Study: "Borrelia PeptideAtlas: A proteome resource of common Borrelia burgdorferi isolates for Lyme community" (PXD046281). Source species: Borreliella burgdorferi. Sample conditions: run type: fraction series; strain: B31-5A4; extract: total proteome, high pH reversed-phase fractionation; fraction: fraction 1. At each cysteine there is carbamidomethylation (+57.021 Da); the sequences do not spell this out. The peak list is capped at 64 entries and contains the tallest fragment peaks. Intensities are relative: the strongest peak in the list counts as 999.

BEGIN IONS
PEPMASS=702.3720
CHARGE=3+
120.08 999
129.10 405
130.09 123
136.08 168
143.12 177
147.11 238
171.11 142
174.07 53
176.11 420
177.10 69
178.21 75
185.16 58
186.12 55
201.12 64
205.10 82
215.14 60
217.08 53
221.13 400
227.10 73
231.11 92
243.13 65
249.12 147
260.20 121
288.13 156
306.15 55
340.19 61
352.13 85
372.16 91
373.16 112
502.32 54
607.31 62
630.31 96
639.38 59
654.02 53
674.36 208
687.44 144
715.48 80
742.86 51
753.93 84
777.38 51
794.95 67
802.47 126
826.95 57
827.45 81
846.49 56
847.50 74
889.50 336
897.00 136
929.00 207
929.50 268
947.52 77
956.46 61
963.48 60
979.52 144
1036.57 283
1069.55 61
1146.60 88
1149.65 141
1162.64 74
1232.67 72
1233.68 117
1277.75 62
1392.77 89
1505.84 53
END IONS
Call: FTGFM(+15.99)LDKLFSDGKEIIK
Reliability: very strong
Chemical formula: C98H153N21O28S
Monoisotopic mass: 2104.0915 Da
Precursor error: +1.3 ppm
Explained intensity: 66%
Measured neutral mass: 2104.094 Da
Residues whose order the peaks leave open: M5-L6, G13-K14, E15-I16
What each peak is: {"120.08": "immonium F", "129.10": "y1-H2O", "130.09": "y1-NH3", "147.11": "y1", "177.10": "int(GF-CO)", "186.12": "int(GK)", "205.10": "int(GF)", "215.14": "int(EI-CO)", "221.13": "a2", "231.11": "b2-H2O", "243.13": "int(EI)", "249.12": "b2", "260.20": "y2", "288.13": "b3-H2O", "306.15": "b3", "352.13": "int(GFM(+15.99))", "502.32": "y4", "639.38": "y11^2+", "687.44": "y6", "794.95": "y14-CH4SO^2+", "802.47": "y7", "826.95": "y14^2+", "827.45": "y14^2+ iso1", "889.50": "y8", "897.00": "y16-CH4SO^2+", "929.00": "y16^2+", "929.50": "y16^2+ iso1", "947.52": "y17-CH4SO^2+", "956.46": "b8", "979.52": "y17^2+", "1036.57": "y9", "1069.55": "b9", "1149.65": "y10", "1277.75": "y11", "1392.77": "y12"}